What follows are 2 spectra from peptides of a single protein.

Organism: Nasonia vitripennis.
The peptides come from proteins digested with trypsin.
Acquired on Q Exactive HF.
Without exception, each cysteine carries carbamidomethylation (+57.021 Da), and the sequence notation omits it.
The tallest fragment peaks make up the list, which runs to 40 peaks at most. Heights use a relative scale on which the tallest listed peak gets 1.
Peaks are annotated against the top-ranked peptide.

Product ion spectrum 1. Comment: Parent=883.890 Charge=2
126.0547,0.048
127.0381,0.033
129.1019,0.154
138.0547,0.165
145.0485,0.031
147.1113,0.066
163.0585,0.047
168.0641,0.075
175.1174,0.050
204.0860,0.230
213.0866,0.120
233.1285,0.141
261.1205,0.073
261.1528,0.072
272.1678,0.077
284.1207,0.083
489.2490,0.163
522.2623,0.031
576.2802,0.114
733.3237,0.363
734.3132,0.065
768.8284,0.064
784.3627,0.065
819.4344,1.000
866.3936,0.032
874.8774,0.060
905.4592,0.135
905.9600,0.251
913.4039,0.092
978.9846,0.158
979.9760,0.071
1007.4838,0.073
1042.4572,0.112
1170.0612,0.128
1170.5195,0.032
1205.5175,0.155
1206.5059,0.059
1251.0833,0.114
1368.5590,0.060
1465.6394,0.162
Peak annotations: 147.1113 y1 +K, 261.1528 y2 +N, 489.2490 y4 +PM, 576.2802 y5 +S, 784.3627 y7 +AH, 913.4039 y8 +E, 1042.4572 y9 +E, 1205.5175 y10 +Y, 1368.5590 y11 +Y, 1465.6394 y12 +P, 733.3237 y12++, 768.8284 y13++ +A, 129.1019 y1-H2O, 213.0866 b2-H2O, 284.1207 b3-H2O, 874.8774 precursor-H2O++
Assignment: ETAPYYEEAHSPMNK
Chance of being right: 99%

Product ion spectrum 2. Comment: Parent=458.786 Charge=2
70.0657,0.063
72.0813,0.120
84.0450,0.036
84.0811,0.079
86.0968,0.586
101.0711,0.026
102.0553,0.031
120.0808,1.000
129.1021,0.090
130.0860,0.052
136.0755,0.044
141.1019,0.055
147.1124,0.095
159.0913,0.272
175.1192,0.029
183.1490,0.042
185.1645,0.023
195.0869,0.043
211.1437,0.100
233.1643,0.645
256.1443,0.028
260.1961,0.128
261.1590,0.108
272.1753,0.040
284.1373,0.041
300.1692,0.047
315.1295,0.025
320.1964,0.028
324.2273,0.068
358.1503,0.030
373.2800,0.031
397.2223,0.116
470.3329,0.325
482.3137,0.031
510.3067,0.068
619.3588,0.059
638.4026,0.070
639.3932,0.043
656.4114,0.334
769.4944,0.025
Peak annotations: 147.1124 y1 +K, 260.1961 y2 +I, 373.2800 y3 +I, 470.3329 y4 +P, 656.4114 y5 +W, 769.4944 y6 +L, 261.1590 b2 +FL, 129.1021 y1-H2O, 130.0860 y1-NH3, 320.1964 y5-NH3++, 233.1643 a2, 183.1490 int PI-CO, 211.1437 int PI, 256.1443 int WP-CO, 272.1753 int LW-CO, 284.1373 int WP, 300.1692 int LW, 324.2273 int PII, 397.2223 int LWP, 510.3067 int LWPI, 70.0657 immonium P, 84.0811 immonium K-NH3, 86.0968 immonium L/I, 120.0808 immonium F, 159.0913 immonium W
Assignment: FLWPIIK
Chance of being right: 99%

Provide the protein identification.
glutathione transferase (100118227, A0A7M6UDL9).

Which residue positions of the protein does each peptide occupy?
FLWPIIK (118-124), ETAPYYEEAHSPMNK (202-216).

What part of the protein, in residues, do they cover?
covered=22; length=227 residues; coverage=10%